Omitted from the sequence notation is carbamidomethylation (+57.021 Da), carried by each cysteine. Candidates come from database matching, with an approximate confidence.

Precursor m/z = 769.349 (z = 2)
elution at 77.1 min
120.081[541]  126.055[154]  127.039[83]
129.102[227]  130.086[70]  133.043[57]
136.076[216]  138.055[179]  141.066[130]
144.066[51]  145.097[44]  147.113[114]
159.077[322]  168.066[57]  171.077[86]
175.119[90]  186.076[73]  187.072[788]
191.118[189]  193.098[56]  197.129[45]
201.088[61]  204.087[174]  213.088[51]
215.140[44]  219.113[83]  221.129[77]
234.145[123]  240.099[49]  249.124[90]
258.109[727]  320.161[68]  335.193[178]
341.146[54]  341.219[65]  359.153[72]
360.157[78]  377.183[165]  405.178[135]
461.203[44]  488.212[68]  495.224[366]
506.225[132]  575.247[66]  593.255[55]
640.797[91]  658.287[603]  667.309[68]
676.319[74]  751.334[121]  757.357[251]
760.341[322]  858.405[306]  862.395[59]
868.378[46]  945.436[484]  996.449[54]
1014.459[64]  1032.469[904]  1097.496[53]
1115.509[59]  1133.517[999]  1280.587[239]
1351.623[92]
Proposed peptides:
* GEAFTSSTVYCTSK [99%]
Chemical formula: C65H100N16O25S | Calculated mass: 1536.6766 Da | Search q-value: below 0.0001 | Residues the ladder does not order: G1-E2
Ions assigned: imm F (120.081); y1-H2O (129.102); y1-NH3 (130.086); imm C(cam) (133.043); imm Y (136.076); y1 (147.113); a2 (159.077); b2 (187.072); internal AF-CO (191.118); internal EA (201.088); internal AF (219.113); internal FT-CO (221.129); y2 (234.145); b3-H2O (240.099); internal FT (249.124); b3 (258.109); internal AFT (320.161); y3 (335.193); a4 (377.183); b4 (405.178); b5-H2O (488.212); y4 (495.224); b5 (506.225); b6-H2O (575.247); b6 (593.255); y11^2+ (640.797); y5 (658.287); y12-H2O^2+ (667.309); y12^2+ (676.319); y6 (757.357); prec-H2O^2+ (760.341); y7 (858.405); b9-H2O (862.395); y8 (945.436); y9-H2O (1014.459); y9 (1032.469); y10-H2O (1115.509); y10 (1133.517); y11 (1280.587); y12 (1351.623)

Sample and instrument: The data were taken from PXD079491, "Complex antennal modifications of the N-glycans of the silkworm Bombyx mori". Organism(s): Bombyx mori. The sample: extract: HILIC glycopeptide enrichment, trypsin in-solution digest. Proteolytic enzyme: trypsin. The mass spectrometer used was Q Exactive HF, with HCD as the fragmentation method.